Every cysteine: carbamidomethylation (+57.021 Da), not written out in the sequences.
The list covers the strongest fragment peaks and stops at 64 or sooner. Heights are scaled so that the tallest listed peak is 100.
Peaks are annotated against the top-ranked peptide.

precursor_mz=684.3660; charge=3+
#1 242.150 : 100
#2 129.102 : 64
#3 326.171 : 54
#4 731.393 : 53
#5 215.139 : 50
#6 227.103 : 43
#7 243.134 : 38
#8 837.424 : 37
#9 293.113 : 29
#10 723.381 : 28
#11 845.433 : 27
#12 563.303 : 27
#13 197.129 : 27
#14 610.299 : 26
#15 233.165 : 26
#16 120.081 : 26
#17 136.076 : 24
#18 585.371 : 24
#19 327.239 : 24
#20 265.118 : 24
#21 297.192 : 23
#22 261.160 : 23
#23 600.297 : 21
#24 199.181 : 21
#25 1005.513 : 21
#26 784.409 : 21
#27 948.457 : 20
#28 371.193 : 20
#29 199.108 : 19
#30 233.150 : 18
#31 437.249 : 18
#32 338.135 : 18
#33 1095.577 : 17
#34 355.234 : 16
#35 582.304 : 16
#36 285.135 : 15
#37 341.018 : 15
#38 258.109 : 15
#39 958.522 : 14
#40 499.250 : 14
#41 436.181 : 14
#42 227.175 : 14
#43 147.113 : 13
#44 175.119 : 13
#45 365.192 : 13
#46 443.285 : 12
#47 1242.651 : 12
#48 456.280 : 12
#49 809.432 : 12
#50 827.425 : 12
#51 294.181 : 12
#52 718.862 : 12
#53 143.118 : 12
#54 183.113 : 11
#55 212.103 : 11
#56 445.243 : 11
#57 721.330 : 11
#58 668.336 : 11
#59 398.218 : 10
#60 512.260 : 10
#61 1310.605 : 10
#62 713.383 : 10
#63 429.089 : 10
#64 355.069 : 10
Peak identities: b3+ at 242.150, PEV internal at 326.171, y7+ at 731.393, y2-H2O+ at 215.139, PEVFHL internal at 723.381, y8+ at 845.433, y5+ at 563.303, PEVFH internal at 610.299, imm(F) at 120.081, a4+ at 327.239, PAK internal at 297.192, PAKSDT internal at 600.297, y14++ at 784.409, y2+ at 233.150, y10+ at 1095.577, b4+ at 355.234, y9+ at 958.522, PAKSD internal at 499.250, HLN internal at 365.192, y11+ at 1242.651, b8+ at 809.432, y8-H2O+ at 827.425, FHL internal at 398.218, FHLN internal at 512.260, y7-H2O+ at 713.383
Candidate: AGLLEPEVFHLNPAKSDTI
How sure: secure
Mods: none
Molecular formula: C93H147N23O29
Theoretical neutral mass: 2050.0735 Da
Source protein: Carnitine O-palmitoyltransferase 2, mitochondrial (CPT2, P23786)
Taxon: Homo sapiens
Neutral mass: 2050.076 Da

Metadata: The specimen is from Homo sapiens. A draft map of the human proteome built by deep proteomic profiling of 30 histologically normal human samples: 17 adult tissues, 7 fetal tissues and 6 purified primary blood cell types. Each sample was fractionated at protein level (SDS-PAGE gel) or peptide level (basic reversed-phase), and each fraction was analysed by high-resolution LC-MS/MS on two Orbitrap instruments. Sample conditions: clinical group: histologically normal; time: fetal; material: liver; extract: basic reversed-phase peptide fractionation; method: basic reversed-phase fractionation, LTQ Orbitrap Elite; fraction: 20. Fragmentation = HCD.